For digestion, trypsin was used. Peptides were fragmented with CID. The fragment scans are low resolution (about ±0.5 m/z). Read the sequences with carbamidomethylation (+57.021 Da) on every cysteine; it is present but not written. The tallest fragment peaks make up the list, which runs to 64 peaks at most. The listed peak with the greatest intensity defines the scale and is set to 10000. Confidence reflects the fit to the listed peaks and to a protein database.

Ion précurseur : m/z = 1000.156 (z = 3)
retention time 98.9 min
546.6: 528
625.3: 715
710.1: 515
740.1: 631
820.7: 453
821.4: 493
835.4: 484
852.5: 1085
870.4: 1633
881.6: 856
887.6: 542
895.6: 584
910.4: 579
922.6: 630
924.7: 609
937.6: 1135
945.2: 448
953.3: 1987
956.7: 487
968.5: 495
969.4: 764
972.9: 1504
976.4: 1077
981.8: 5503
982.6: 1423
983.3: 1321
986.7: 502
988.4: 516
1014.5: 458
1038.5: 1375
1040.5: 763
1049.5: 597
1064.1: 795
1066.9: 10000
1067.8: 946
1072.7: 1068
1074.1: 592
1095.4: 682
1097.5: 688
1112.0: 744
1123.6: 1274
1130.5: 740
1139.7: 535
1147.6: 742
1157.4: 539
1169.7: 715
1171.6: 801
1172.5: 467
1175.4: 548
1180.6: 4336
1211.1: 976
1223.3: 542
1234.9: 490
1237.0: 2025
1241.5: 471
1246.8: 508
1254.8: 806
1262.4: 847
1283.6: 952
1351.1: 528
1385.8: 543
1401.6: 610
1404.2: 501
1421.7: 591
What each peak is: y7 (887.6); b10 (976.4); y7-NH3 (870.4); y11-H2O (1283.6); y15-H2O++ (881.6); y21++ or b22++ (1211.1)
Call: TLSSSTQASIEIDSLYEGIDFYTSITR picked at isotope +1, probability 35%
Precursor neutral mass: 2997.446 Da (M+1 peak)